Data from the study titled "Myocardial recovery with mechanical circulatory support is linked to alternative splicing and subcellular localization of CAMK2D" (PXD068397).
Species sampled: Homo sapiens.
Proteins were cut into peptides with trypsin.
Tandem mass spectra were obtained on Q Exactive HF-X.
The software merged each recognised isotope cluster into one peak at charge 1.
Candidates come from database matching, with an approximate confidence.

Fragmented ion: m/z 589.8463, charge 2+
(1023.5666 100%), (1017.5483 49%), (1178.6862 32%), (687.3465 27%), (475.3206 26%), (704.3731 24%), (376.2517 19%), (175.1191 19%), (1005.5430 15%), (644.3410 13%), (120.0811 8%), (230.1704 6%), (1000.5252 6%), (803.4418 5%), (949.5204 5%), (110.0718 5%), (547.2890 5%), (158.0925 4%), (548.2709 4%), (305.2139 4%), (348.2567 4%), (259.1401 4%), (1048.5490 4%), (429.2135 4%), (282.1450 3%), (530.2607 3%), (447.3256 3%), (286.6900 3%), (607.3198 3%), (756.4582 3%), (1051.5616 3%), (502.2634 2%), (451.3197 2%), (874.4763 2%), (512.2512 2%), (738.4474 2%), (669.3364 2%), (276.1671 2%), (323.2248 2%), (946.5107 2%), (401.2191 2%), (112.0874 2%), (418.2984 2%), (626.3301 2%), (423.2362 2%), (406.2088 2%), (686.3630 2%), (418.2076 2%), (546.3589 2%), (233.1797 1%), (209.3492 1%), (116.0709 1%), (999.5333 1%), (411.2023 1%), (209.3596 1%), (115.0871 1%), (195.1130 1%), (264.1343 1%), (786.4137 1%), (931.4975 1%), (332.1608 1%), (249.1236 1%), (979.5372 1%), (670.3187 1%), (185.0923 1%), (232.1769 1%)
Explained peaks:
- 112.0874: R-17 immonium
- 120.0811: F immonium
- 158.0925: y1-17
- 175.1191: y1
- 259.1401: y2-17
- 264.1343: internal PPS-18
- 276.1671: y2
- 282.1450: internal PPS
- 305.2139: whole tag
- 332.1608: internal PSF
- 348.2567: a1
- 376.2517: b1
- 406.2088: y3-17
- 423.2362: y3
- 429.2135: internal PPSF
- 447.3256: a2
- 475.3206: b2
- 530.2607: internal PPSFT
- 607.3198: y5
- 686.3630: y6-18
- 687.3465: y6-17
- 704.3731: y6
- 738.4474: b5-18
- 756.4582: b5
- 786.4137: y7-17
- 803.4418: y7
- 1178.6862: prec
Best candidate: [TMTpro]-AVPPSFTR (very high)
Chemical formula: C48[13C]7H88N12[15N]2O14 | Bonds covered: 6 of 7 | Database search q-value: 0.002 | Protein match: Titin (TTN, Q8WZ42) | Position in protein: 6724-6731